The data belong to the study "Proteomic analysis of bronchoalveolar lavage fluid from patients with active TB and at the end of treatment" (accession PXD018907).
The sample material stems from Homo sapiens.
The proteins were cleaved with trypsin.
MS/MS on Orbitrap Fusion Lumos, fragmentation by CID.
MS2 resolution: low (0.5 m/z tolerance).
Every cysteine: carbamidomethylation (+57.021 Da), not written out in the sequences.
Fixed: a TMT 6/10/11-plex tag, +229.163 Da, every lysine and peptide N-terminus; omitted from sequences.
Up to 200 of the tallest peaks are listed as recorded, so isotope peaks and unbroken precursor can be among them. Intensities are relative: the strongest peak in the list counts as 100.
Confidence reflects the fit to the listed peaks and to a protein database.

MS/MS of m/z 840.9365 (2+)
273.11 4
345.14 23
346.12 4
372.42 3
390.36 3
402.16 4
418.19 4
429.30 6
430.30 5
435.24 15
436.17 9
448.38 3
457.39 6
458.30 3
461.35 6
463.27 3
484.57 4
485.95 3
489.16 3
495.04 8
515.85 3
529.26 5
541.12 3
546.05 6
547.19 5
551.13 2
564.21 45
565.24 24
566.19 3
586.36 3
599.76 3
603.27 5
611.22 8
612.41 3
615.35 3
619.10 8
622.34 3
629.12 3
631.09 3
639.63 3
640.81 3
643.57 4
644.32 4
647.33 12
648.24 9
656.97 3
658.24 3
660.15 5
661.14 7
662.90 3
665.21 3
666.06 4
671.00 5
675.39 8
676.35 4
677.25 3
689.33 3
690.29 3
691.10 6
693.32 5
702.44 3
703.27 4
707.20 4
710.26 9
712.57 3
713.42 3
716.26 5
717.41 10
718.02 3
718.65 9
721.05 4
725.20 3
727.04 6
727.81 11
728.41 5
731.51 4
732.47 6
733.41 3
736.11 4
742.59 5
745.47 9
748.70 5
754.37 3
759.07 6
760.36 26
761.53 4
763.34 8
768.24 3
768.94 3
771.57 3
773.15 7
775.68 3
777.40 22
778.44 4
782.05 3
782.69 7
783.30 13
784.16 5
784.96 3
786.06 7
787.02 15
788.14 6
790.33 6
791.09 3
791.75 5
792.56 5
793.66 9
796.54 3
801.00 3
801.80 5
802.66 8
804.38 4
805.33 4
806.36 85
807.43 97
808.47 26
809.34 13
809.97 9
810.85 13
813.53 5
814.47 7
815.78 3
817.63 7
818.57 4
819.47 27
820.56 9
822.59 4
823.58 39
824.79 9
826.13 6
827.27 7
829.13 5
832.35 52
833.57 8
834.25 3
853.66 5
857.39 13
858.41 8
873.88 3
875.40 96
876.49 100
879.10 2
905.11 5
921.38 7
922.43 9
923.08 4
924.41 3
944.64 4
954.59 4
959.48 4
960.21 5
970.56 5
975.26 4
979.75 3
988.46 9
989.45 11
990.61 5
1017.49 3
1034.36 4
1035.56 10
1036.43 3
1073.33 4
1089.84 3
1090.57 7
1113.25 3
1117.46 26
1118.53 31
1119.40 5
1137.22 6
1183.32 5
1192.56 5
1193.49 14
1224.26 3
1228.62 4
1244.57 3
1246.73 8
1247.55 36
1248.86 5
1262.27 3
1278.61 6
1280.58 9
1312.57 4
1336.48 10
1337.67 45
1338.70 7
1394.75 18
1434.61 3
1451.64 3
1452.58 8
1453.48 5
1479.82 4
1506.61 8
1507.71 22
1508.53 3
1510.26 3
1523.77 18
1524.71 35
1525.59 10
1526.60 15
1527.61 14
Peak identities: 435.24 [y3], 564.21 [y4], 693.32 [y5], 806.36 [y6], 921.38 [y7], 1192.56 [y10], 1336.48 [y12], 345.14 [b1], 402.16 [b2], 489.16 [b3], 647.33 [b5], 760.36 [b6], 875.40 [b7], 988.46 [b8], 1117.46 [b9], 1506.61 [b12], 418.19 [y3-NH3], 675.39 [y5-H2O], 1017.49 [y8-NH3], 1118.53 [y9-NH3], 529.26 [b4-NH3], 857.39 [b7-H2O], 832.35 [precursor-H2O(2+)], 761.53 [b6+i], 1119.40 [y9-NH3+i]
Proposed peptide: N(deam)GSGTLDLEEFLR
Match probability: 0.55
Other possibilities: nothing close
Measured neutral mass: 1679.858 Da